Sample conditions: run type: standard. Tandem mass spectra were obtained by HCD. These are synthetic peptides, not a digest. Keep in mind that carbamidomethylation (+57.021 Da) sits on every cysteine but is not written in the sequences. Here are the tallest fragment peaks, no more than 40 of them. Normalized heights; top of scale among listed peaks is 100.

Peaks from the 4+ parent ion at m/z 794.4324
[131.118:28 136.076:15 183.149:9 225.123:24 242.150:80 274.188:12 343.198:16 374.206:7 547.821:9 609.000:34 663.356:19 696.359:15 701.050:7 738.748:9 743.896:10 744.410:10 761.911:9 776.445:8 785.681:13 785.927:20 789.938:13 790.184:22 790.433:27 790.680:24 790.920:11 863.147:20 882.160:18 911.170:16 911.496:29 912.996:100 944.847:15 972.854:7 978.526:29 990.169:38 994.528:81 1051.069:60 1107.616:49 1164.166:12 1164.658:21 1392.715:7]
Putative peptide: LQTTSGPYLLIYPQLHLVRTPEGHGEVR (strong)
Monoisotopic mass: 3173.6986 Da
Share of listed intensity explained: 78%
Cleavages seen: 12 of 27
Explained peaks:
* 136.076 = Y immonium
* 225.123 = b2-17
* 242.150 = b2
* 274.188 = y2
* 343.198 = b3
* 374.206 = PYL internal
* 609.000 = y16^3+
* 663.356 = y17^3+
* 701.050 = y18^3+
* 738.748 = y19^3+
* 743.896 = y13^2+
* 776.445 = y20^3+
* 789.938 = precursor-18^4+
* 790.184 = precursor-17^4+
* 790.433 = precursor-17^4+ 13C
* 790.680 = precursor-17^4+ 13C2
* 863.147 = y22^3+
* 882.160 = y23^3+
* 911.170 = y24^3+
* 912.996 = y16^2+
* 944.847 = y25^3+
* 978.526 = y26^3+
* 994.528 = y17^2+
* 1051.069 = y18^2+
* 1107.616 = y19^2+
* 1164.166 = y20^2+
* 1164.658 = y20^2+ 13C